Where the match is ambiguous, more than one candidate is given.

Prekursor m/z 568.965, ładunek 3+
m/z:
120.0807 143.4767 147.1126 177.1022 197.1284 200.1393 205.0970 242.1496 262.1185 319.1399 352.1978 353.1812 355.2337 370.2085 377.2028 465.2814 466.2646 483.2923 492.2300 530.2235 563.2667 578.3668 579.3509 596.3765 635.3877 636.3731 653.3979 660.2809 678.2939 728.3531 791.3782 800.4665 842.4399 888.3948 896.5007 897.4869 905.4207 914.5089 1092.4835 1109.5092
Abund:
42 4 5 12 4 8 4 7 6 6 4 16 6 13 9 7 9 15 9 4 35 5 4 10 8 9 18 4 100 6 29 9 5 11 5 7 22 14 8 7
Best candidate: QLQLLGFNIDADTEK 99%
Mods: none | Explained intensity: 94% | Bond coverage: 12 of 14 | Measured neutral mass: 1703.873 Da
Annotation: F immonium 120.0807; y(1) 147.1126; int GF-CO 177.1022; int GF 205.0970; b(2) 242.1496; int FN 262.1185; int GFN 319.1399; b(3)-H2O 352.1978; b(3)-NH3 353.1812; int LQL 355.2337; b(3) 370.2085; y(3) 377.2028; b(4)-H2O 465.2814; b(4)-NH3 466.2646; b(4) 483.2923; y(4) 492.2300; y(5) 563.2667; b(5)-H2O 578.3668; b(5)-NH3 579.3509; b(5) 596.3765; b(6)-H2O 635.3877; b(6)-NH3 636.3731; b(6) 653.3979; y(6)-H2O 660.2809; y(6) 678.2939; y(7) 791.3782; b(7) 800.4665; y(8)-NH3 888.3948; b(8)-H2O 896.5007; b(8)-NH3 897.4869; y(8) 905.4207; b(8) 914.5089; y(10)-NH3 1092.4835; y(10) 1109.5092

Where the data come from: This one is from Caenorhabditis elegans. Conditions of this sample: treatment: BS3 cross-linking; dose: 0.5 mM BS3; extract: in-gel trypsin digest of cross-linked bands. The protein sample was treated with trypsin for digestion. Source instrument: Orbitrap Ascend.